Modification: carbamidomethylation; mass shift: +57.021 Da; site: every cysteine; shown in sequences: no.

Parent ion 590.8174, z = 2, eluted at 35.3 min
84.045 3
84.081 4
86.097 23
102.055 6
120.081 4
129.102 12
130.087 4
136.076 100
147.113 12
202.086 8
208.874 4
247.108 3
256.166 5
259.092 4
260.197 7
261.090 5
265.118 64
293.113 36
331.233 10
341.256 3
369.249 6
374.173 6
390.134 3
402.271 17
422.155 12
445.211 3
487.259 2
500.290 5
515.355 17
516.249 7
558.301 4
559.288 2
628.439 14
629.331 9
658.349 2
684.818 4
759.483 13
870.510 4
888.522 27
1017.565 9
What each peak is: {"y1": 147.113, "y2": 260.197, "y3": 331.233, "y4": 402.271, "y5": 515.355, "y6": 628.439, "y7": 759.483, "y8": 888.522, "y9": 1017.565, "b2": 293.113, "b3": 422.155, "y1-H2O": 129.102, "y1-NH3": 130.087, "y8-H2O": 870.510, "a2": 265.118, "int IAA": 256.166, "int EE": 259.092, "int EM": 261.090, "int IIAA": 369.249, "int EMI": 374.173, "int EEM": 390.134, "int EMII": 487.259, "immonium E-H2O": 84.045, "immonium K-NH3": 84.081, "immonium L/I": 86.097, "immonium E": 102.055, "immonium Y": 136.076}
First choice: YEEMIIAAIK (confidence 99%)
Chemical formula: C54H89N11O16S | Precursor mass error: -0.6 ppm | Matched intensity: 88% | Cleavages seen: 9 of 9 | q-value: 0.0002 | Precursor neutral mass: 1179.620 Da

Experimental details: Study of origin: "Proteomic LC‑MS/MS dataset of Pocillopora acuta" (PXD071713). The sample material stems from Pocillopora acuta. Sample conditions: material: whole larvae (pool of 10); time: planula larva. The sample was digested using trypsin. Which instrument and fragmentation? Q Exactive HF and HCD.